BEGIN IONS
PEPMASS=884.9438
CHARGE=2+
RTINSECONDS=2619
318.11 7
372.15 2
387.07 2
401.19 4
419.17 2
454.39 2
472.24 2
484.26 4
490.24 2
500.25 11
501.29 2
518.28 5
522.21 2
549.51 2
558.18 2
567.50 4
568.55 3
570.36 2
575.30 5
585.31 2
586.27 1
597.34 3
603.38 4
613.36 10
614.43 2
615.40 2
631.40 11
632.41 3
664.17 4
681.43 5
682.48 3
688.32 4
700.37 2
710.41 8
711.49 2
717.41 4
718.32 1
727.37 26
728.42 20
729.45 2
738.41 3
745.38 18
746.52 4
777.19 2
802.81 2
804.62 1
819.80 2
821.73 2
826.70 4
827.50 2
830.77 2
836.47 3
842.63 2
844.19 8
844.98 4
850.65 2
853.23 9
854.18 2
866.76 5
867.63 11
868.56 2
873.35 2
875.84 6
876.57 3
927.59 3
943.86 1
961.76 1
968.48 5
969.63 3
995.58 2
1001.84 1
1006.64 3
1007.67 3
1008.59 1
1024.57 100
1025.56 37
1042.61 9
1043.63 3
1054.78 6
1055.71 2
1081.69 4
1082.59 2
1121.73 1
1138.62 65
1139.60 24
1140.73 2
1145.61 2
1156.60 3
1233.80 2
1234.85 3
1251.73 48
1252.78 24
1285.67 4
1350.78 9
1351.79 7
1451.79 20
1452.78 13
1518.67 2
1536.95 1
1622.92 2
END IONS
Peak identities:
mz,ion
318.11,b(3)
401.19,b(4)-H2O
419.17,b(4)
484.26,y(4)
490.24,a(5)
500.25,b(5)-H2O
518.28,b(5)
603.38,a(6)
613.36,y(5) or b(6)-H2O
631.40,b(6)
632.41,b(6) 13C
710.41,y(6)-NH3
711.49,y(6)-NH3 13C
717.41,a(7)
727.37,y(6)
745.38,b(7)
746.52,b(7) 13C
842.63,b(8)
927.59,y(8)
1006.64,y(9)-H2O
1024.57,y(9)
1025.56,y(9) 13C
1042.61,b(10)
1043.63,b(10) 13C
1138.62,y(10)
1156.60,b(11)
1251.73,y(11)
1252.78,y(11) 13C
1285.67,b(12)
1350.78,y(12)
1351.79,y(12) 13C
1451.79,y(13)
1452.78,y(13) 13C
1518.67,b(14)-NH3
Possible peptides: {"M[Oxidation]GITVLNPTVNESYSK": "99%"}
Mods: oxidation on M1
Molecular formula: C76H125N19O27S
Error: +1.0 ppm
Intensity explained: 68%
Cleavages seen: 9 of 15
Measured neutral mass: 1767.873 Da

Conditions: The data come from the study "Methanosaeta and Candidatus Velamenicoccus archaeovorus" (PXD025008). Recorded for this sample: run type: fraction series; organism: Methanosaeta and Candidatus Velamenicoccus archaeovorus (enrichment culture); material: cells; medium: methanogenic medium with limonene as carbon source; extract: 10 000 S pellet (10kS cells); fraction: gel slice 01. Protease: trypsin. Instrument: LTQ Orbitrap Velos, CID. MS2 resolution: low (0.5 m/z tolerance).